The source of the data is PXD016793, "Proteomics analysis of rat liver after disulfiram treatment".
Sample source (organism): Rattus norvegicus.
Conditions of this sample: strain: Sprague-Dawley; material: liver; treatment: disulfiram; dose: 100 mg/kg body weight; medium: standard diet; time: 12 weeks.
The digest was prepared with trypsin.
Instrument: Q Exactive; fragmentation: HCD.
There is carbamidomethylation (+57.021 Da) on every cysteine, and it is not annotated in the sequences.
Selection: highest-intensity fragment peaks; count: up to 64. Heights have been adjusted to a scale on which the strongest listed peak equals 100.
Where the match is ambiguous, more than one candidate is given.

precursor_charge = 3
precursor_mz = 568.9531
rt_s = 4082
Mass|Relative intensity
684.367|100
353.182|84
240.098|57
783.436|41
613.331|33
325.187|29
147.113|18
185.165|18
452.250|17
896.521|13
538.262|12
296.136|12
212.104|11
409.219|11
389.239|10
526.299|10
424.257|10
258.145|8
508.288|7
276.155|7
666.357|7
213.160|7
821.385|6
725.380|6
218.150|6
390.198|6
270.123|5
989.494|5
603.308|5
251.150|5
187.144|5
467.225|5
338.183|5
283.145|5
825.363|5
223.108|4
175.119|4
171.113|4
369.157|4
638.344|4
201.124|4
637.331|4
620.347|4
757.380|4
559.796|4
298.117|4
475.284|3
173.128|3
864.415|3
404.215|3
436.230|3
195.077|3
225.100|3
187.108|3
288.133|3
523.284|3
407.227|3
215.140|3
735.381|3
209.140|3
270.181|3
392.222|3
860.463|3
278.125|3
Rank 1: VIGNTTSGSYSYSIQK
Assignment confidence: 0.90
Other possibilities: n/a
Monoisotopic mass: 1703.8366 Da
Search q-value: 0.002
Source protein: Dimethylglycine dehydrogenase, mitochondrial (Dmgdh, Q63342)
Residues whose order the peaks leave open: V1-I2, N4-Y10, S13-Q15
Ions assigned: y1 (147.113); y4 (475.284); y5 (638.344); y6 (725.380); b2 (213.160); b3 (270.181); y2-NH3 (258.145); y5-H2O (620.347); a2 (185.165)